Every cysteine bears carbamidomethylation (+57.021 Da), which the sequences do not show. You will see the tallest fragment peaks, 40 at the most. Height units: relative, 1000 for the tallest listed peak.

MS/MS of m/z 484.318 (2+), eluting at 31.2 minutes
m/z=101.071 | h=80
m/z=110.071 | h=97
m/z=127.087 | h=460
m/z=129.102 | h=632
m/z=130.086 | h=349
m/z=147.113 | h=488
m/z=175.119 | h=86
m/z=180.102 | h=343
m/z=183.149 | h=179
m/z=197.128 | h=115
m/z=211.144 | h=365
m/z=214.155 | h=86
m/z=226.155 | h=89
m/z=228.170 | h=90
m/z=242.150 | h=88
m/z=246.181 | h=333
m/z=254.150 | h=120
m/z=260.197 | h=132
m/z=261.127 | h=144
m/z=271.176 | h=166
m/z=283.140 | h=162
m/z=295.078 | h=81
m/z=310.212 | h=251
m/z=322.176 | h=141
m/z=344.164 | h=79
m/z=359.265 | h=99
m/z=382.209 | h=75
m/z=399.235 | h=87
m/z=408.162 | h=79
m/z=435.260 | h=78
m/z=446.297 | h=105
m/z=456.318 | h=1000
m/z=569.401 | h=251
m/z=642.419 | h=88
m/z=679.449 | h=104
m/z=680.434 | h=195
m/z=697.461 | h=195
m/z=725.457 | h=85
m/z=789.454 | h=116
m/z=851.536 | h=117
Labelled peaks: y1 +K at 147.113; y2 +V at 246.181; y3 +L at 359.265; y4 +P at 456.318; y5 +L at 569.401; y6 +Q at 697.461; b2 +[Carbamyl]-VK at 271.176; b3 +Q at 399.235; y1-H2O at 129.102; y1-NH3 at 130.086; y2-H2O at 228.170; y6-NH3 at 680.434; b2-NH3 at 254.150; b3-NH3 at 382.209; int. LP-CO at 183.149; int. LP at 211.144; int. QL-CO at 214.155; int. QL at 242.150; int. PLV at 310.212; imm Q at 101.071
Proposed peptide: [Carbamyl]-VKQLPLVK [near certain]
Modifications: carbamylation on the N-terminus
Bond coverage: 6 of 7
Observed mass: 966.621 Da

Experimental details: Sample species: Homo sapiens. Recorded for this sample: clinical group: histologically normal; time: adult; material: CD4+ T cells; extract: SDS-PAGE gel protein fractionation; method: gel fractionation, LTQ Orbitrap Velos; fraction: 38. Protease: trypsin. Fragmentation technique: HCD.